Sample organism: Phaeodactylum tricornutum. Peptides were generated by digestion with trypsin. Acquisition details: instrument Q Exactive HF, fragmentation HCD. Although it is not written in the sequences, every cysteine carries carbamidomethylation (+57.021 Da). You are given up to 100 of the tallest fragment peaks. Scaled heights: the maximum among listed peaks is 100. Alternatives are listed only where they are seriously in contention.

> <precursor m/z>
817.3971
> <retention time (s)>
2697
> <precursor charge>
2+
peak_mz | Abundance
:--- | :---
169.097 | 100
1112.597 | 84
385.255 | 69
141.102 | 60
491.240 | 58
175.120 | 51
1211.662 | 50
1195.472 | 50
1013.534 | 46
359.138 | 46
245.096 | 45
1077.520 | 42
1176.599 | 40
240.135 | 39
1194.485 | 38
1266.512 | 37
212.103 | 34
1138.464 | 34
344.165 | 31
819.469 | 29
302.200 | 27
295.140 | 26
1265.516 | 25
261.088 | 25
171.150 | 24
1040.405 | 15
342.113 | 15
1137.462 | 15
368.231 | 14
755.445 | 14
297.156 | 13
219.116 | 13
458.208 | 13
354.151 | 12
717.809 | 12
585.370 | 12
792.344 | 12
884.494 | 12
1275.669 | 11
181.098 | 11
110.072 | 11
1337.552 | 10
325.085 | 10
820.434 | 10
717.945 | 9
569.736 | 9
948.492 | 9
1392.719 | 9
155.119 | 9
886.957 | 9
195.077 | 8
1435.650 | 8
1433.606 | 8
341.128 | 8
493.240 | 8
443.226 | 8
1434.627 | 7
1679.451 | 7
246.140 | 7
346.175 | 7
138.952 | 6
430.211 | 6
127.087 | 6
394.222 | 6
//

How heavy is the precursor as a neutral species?
The neutral mass is 1632.780 Da, from (m/z − 1.00728) × 2.

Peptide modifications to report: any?
Yes, the peptide carries oxidation on M3 and oxidation on M9.

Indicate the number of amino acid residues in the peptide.
It has 14 residues.

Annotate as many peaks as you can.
{"y1": 175.120, "y3": 385.255, "y5": 585.370, "y8": 948.492, "y9": 1077.520, "y10": 1176.599, "y11": 1275.669, "b2": 212.103, "b3": 359.138, "b4": 458.208, "y3-NH3": 368.231, "y7-CH4SO": 755.445, "y9-CH4SO": 1013.534, "y10-CH4SO": 1112.597, "y11-CH4SO": 1211.662, "b2-NH3": 195.077, "b3-CH4SO": 295.140, "b3-H2O": 341.128, "b3-NH3": 342.113, "a4": 430.211, "internal PM(ox)V": 344.165}

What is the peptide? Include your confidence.
NPM(ox)VVEESM(ox)SIPLR, almost certain, 99%

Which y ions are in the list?
y1, y3, y5, y8, y9, y10 and y11.

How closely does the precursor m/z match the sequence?
Calculation gives m/z 817.3998, hence an error of -3.4 ppm.

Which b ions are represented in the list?
b2, b3 and b4.

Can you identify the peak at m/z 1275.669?
The peak at m/z 1275.669 is the ion y11, which here means the last 11 residues (VVEESMSIPLR), charge 1+.